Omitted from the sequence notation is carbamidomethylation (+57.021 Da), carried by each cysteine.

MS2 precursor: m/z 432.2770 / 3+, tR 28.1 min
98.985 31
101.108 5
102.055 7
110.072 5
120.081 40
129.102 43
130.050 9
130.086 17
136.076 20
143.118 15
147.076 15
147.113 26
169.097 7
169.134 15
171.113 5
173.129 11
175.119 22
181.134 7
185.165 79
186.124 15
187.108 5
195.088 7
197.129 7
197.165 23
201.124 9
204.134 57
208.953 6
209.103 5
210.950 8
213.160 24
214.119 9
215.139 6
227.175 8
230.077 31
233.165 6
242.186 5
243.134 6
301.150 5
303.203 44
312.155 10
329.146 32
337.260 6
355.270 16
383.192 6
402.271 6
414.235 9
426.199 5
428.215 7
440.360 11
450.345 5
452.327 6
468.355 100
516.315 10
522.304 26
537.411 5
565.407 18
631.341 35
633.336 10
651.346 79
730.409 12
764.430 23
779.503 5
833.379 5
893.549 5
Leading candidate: KLLLPVDNVVGK
Certainty: 99%
PTMs: none; Precursor mass error: +5.5 ppm; Matched intensity: 47%; Cleavages seen: 10 of 11; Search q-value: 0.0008; Protein's organism: Acetivibrio thermocellus; Residues whose order the peaks leave open: K1-L2
What each peak is:
98.985 31 unassigned
101.108 5 a1
102.055 7 unassigned
110.072 5 unassigned
120.081 40 unassigned
129.102 43 y1-H2O
130.050 9 unassigned
130.086 17 y1-NH3
136.076 20 unassigned
143.118 15 unassigned
147.076 15 unassigned
147.113 26 y1
169.097 7 unassigned
169.134 15 b3-H2O++
171.113 5 unassigned
173.129 11 unassigned
175.119 22 unassigned
181.134 7 unassigned
185.165 79 unassigned
186.124 15 y2-H2O
187.108 5 y2-NH3
195.088 7 unassigned
197.129 7 unassigned
197.165 23 unassigned
201.124 9 unassigned
204.134 57 y2
208.953 6 unassigned
209.103 5 unassigned
210.950 8 unassigned
213.160 24 unassigned
214.119 9 unassigned
215.139 6 unassigned
227.175 8 unassigned
230.077 31 unassigned
233.165 6 unassigned
242.186 5 b2
243.134 6 unassigned
301.150 5 unassigned
303.203 44 y3
312.155 10 int PVD
329.146 32 int VDN
337.260 6 b3-H2O
355.270 16 b3
383.192 6 unassigned
402.271 6 y4
414.235 9 y8++
426.199 5 int PVDN
428.215 7 int VDNV
440.360 11 a4
450.345 5 b4-H2O
452.327 6 unassigned
468.355 100 b4
516.315 10 y5
522.304 26 unassigned
537.411 5 a5
565.407 18 b5
631.341 35 y6
633.336 10 unassigned
651.346 79 unassigned
730.409 12 y7
764.430 23 unassigned
779.503 5 b7
833.379 5 unassigned
893.549 5 b8

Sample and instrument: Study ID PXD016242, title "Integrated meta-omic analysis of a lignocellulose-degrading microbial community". Recorded for this sample: organism: SEM1b microbial consortium (Ruminiclostridium thermocellum, Coprothermobacter proteolyticus, Methanothermobacter thermautotrophicus and others); material: cells from culture; medium: spruce cellulose medium; time: 38 h. Proteolysis was carried out with trypsin. The fragmentation method was HCD, and the measurements were made on Q Exactive.